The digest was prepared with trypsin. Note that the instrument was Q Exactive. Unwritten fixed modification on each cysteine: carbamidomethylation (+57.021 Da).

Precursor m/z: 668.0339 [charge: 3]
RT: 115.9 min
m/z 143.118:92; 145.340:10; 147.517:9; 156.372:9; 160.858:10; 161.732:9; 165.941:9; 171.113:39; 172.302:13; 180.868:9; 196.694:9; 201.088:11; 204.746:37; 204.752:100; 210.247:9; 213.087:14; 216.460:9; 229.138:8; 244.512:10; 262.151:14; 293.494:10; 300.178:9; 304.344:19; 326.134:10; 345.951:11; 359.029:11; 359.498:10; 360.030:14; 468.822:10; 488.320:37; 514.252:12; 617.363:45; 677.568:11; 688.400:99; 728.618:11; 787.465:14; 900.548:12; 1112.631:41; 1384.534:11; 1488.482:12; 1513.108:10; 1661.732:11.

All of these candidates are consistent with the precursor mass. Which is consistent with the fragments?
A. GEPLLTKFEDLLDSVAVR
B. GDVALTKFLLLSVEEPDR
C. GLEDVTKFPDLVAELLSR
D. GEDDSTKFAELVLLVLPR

C
For the b and y ions, the match counts are 0 for A, 0 for B, 9 for C and 0 for D.

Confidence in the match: 0.99
Ion assignments:
262.151	y2 +SR
488.320	y4 +LL
617.363	y5 +E
688.400	y6 +A
787.465	y7 +V
900.548	y8 +L
1112.631	y10 +PD
171.113	b2 +GL
514.252	b5 +EDV
300.178	y5-H2O++
143.118	a2
201.088	int AE
213.087	int PD